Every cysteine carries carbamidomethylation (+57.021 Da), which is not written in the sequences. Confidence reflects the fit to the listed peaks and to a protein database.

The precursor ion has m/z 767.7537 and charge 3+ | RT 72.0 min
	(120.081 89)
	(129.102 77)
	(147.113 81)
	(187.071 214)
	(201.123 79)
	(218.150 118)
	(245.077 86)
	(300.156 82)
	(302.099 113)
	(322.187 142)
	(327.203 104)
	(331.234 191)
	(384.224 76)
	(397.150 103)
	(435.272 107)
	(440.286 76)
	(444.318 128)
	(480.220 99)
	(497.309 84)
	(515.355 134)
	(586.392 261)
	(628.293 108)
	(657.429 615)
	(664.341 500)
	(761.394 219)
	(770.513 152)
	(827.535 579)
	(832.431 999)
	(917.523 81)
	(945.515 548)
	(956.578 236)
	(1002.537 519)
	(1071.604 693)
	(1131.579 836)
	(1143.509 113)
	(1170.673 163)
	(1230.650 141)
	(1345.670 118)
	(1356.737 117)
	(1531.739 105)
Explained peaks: y1 at 147.11, y2 at 218.15, y3 at 331.23, y4 at 444.32, y5 at 515.36, y6 at 586.39, y7 at 657.43, y8 at 770.51, y9 at 827.54, y10 at 956.58, y11 at 1071.60, y12 at 1170.67, y14 at 1356.74, b3 at 322.19, b4 at 435.27, b6 at 664.34, b7 at 761.39, b8 at 832.43, b9 at 945.52, b10 at 1002.54, b11 at 1131.58, b12 at 1230.65, b13 at 1345.67, b15 at 1531.74, y1-H2O at 129.10, y2-NH3 at 201.12, a9 at 917.52, int(GE) at 187.07, int(DE) at 245.08, int(LGE) at 300.16, int(DEG) at 302.10, int(IAAA) at 327.20, int(HIND) at 480.22
Matches:
1) AIHINDPALGEVDEGIAAAILAK - almost certain, 99%
Calculated monoisotopic mass: 2300.2376 Da; Precursor error: +0.7 ppm; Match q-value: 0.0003

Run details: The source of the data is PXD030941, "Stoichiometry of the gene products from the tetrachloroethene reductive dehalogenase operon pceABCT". The sample was digested using trypsin. Spectra were acquired on Orbitrap Exploris 480.